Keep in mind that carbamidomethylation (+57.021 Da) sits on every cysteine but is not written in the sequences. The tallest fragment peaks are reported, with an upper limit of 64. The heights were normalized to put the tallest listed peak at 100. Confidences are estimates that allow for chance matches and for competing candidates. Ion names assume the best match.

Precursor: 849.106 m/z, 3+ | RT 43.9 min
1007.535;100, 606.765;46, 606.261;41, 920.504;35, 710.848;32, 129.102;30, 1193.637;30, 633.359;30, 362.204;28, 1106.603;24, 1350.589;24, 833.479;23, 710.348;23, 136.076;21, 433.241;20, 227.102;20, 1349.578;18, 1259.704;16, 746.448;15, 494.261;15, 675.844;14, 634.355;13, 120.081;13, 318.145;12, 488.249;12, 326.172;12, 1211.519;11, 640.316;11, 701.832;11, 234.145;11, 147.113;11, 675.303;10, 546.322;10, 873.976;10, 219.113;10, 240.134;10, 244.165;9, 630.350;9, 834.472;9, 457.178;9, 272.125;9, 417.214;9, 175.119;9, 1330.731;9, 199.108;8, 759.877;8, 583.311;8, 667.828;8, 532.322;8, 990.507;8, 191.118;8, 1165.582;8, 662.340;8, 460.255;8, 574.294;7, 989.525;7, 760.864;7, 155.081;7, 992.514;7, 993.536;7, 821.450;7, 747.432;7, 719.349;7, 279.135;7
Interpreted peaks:
mz,ion
147.11,y1+
362.20,y3+
433.24,y4+
546.32,y5+
633.36,y6+
833.48,y8+
920.50,y9+
1007.54,y10+
1106.60,y11+
1193.64,y12+
993.54,b9+
129.10,y1-H2O+
989.53,y10-H2O+
990.51,y10-NH3+
What it could be:
1. (ac)-KLHLGSSLDSSNASVSSSLSLASQK | confident
Modified residues: acetylation on the N-terminus | Formula: C106H181N31O41 | Calculated monoisotopic mass: 2544.3031 Da | Matched intensity: 36% | Backbone bonds with an ion: 11 of 24 | Source protein: Calcium/calmodulin-dependent protein kinase type 1D (CAMK1D, Q8IU85) | Location: 321-345 | Order not shown by the fragments: K1-D9, S10-A13, S18-L19, S23-Q24

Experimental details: The material is from Homo sapiens. Digestion of the proteins employed trypsin. Fragmentation mode: HCD.